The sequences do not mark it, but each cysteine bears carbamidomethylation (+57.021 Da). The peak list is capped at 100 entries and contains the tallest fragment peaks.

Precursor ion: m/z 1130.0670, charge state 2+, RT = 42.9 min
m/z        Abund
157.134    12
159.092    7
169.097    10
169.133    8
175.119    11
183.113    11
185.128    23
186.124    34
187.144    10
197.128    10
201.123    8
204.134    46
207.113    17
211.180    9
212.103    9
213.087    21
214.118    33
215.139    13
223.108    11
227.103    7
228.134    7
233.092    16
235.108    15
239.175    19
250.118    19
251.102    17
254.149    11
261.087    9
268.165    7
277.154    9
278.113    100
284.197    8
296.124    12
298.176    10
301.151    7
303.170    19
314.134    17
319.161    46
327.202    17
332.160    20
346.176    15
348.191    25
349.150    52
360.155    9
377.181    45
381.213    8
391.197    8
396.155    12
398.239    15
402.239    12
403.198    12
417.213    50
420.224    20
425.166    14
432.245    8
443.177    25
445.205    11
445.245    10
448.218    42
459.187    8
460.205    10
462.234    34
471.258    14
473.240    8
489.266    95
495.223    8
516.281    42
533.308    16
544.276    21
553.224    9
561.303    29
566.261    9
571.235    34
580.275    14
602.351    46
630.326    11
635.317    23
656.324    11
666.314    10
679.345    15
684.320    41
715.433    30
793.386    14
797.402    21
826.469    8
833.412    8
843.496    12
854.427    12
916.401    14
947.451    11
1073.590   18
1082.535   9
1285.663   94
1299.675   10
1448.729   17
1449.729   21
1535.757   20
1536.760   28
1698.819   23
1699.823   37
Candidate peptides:
- LAYNVYSYPDTEQLIGLDGK (99%)
Formula: C103H155N23O34
Monoisotopic mass: 2258.1107 Da
Error: +3.9 ppm
Matched intensity: 53%
Cleavages seen: 15 of 19
Precursor neutral mass: 2258.119 Da
Ion assignments:
157.134 → a2+
185.128 → b2+
186.124 → y2-H2O+
204.134 → y2+
284.197 → int(LIG)
296.124 → int(PDT-H2O)
301.151 → y3-H2O+
314.134 → int(PDT)
319.161 → y3+
348.191 → b3+
349.150 → int(AYN)
377.181 → int(YNV)
432.245 → y4+
443.177 → int(PDTE)
445.205 → b4-NH3+
448.218 → int(AYNV)
462.234 → b4+
471.258 → y5-H2O+
489.266 → y5+
533.308 → a5+
544.276 → b5-NH3+
561.303 → b5+
571.235 → int(PDTEQ)
602.351 → y6+
684.320 → int(PDTEQL)
715.433 → y7+
793.386 → b7-H2O+
826.469 → y8-NH3+
843.496 → y8+
1073.590 → y10+
1285.663 → y12+
1448.729 → y13+
1449.729 → y13+ 13C
1535.757 → y14+
1536.760 → y14+ 13C
1698.819 → y15+
1699.823 → y15+ 13C

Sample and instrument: The digestion used trypsin. The instrument was Q Exactive, and the fragmentation method was HCD.